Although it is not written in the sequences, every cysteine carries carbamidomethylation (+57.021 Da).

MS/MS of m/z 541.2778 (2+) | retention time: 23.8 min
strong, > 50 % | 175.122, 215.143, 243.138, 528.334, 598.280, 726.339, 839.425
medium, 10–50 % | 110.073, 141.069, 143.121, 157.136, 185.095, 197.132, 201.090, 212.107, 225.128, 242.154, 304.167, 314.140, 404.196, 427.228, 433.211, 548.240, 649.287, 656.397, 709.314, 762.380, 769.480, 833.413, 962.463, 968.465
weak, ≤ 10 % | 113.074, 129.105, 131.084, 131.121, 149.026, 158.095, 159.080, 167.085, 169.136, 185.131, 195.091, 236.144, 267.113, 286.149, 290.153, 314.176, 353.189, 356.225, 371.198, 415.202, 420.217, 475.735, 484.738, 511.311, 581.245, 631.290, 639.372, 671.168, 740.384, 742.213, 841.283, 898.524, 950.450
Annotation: y1 = 175.122 | y2 = 290.153 | y3 = 404.196 | y5 = 598.280 | y6 = 726.339 | y7 = 839.425 | y7(2+) = 420.217 | y8 = 968.465 | y8(2+) = 484.738 | b2 = 243.138 | b3 = 356.225 | y1-NH3 = 158.095 | y5-NH3 = 581.245 | y6-NH3 = 709.314 | y8-H2O = 950.450 | y8-H2O(2+) = 475.735 | b2-H2O = 225.128 | a2 = 215.143 | int(GH) = 195.091 | int(LQ) = 242.154 | int(ELQ-H2O) = 353.189 | int(ELQ) = 371.198 | imm H = 110.073
Best candidate: IELQGHNDR
Match confidence: 99%
Next best: none found
Share of listed intensity explained: 49% | Bond coverage: 7 of 8 | Observed mass: 1080.541 Da

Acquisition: Sample species: Homo sapiens. Which fragmentation method? HCD.